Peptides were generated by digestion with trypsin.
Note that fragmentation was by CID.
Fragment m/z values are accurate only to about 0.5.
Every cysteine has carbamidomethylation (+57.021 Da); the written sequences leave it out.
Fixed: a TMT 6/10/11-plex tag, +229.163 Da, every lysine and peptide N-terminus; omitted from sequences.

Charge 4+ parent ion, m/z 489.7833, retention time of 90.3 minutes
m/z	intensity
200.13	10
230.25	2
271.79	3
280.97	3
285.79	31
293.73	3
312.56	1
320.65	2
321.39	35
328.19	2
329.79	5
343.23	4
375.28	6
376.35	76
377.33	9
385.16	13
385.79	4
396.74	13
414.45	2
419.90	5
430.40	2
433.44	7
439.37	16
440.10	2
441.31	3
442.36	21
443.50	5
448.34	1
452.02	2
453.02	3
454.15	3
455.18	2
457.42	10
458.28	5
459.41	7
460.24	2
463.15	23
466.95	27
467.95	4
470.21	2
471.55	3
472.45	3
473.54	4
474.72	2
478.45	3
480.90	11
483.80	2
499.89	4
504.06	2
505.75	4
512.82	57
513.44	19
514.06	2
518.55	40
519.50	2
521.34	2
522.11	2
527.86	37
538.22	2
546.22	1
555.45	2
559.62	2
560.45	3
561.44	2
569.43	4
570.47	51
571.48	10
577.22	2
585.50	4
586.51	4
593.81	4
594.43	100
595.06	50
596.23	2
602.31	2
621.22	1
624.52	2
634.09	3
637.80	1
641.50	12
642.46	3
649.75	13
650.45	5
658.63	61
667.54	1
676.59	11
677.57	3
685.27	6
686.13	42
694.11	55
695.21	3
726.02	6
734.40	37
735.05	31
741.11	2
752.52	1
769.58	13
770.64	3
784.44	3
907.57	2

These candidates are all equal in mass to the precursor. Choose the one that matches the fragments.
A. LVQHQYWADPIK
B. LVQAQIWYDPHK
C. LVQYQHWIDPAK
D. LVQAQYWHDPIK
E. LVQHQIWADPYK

Answer: D, LVQAQYWHDPIK. How many b and y ions match? 14 for A, 15 for B, 11 for C, 20 for D and 10 for E.

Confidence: 99%
Interpreted peaks: b1 343.23, y1 376.35, y1 M+1 377.33, y7+++ 396.74, y8+++ 439.37, b2 442.36, b2 M+1 443.50, y9+++ 463.15, b6++ 466.95, y6++ 512.82, y3-NH3 569.43, b3 570.47, b3 M+1 571.48, y3 586.51, y7++ 594.43, b4 641.50, b4 M+1 642.46, y8++ 658.63, b9++ 686.13, y9++ 694.11, b10++ 734.40, b5 769.58, b5 M+1 770.64